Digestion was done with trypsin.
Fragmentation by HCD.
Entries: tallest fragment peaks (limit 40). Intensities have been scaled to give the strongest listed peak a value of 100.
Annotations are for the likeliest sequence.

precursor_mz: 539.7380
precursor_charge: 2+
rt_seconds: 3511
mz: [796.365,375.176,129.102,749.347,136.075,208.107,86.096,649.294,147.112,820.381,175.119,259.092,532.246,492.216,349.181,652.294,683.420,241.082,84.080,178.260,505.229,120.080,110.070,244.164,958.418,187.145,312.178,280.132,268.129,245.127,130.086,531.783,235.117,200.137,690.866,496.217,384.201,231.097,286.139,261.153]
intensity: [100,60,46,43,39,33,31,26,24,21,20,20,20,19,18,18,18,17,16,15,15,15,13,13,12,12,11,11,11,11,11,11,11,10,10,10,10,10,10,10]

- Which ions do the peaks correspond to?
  {"y1+ +K": 147.112, "y3+ +GG": 261.153, "y5+ +EN[Deamidated]": 505.229, "y6+ +F": 652.294, "y7+ +P": 749.347, "y7++": 375.176, "y8+ +A": 820.381, "b2+ +EE": 259.092, "y1-H2O+": 129.102, "y1-NH3+": 130.086, "b2-H2O+": 241.082, "a2+": 231.097, "imm K-NH3": 84.080, "imm F": 120.080}

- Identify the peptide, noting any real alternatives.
  EEAPFEN[Deamidated]GGK
Confidence: 95%

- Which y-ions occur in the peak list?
  y1, y3, y5, y6, y7 and y8.

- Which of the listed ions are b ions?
  b2.